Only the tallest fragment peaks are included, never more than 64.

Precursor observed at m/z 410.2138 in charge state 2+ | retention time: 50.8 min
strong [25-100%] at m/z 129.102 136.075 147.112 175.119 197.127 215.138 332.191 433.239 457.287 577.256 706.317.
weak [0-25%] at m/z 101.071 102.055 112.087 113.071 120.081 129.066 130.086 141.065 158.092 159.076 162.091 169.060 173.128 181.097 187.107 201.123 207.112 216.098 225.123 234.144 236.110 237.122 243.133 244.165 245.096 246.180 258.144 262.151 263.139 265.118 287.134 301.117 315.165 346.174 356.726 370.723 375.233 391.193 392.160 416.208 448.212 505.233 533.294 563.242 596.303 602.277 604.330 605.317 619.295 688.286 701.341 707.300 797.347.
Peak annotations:
y1 147.11
y2 246.18
y5 533.29
y6 604.33
b2 216.10
b3 287.13
y1-H2O 129.10
y1-NH3 130.09
y5-H2O++ 258.14
y7-NH3 701.34
immonium E 102.06
Top candidate: TNASAEVK
ID confidence: probable, 90%
Alternative assignments: none
Modifications: none
Theoretical neutral mass: 818.4134 Da
From protein: Sec-independent protein translocase protein TatA (tatA, P57051)
Protein's organism: Vibrio cholerae
Residues whose order the peaks leave open: T1-N2, S4-E6

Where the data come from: The analysed material came from Vibrio cholerae O1 biovar El Tor str. N16961. Sample details: material: cell lysate immunoprecipitate; genotype: wild type with SPA-tagged vcdP over-expression plasmid; treatment: anti-FLAG pull-down; medium: LB; time: mid-log phase. Proteolysis was carried out with trypsin. Acquired on Q Exactive Plus with HCD.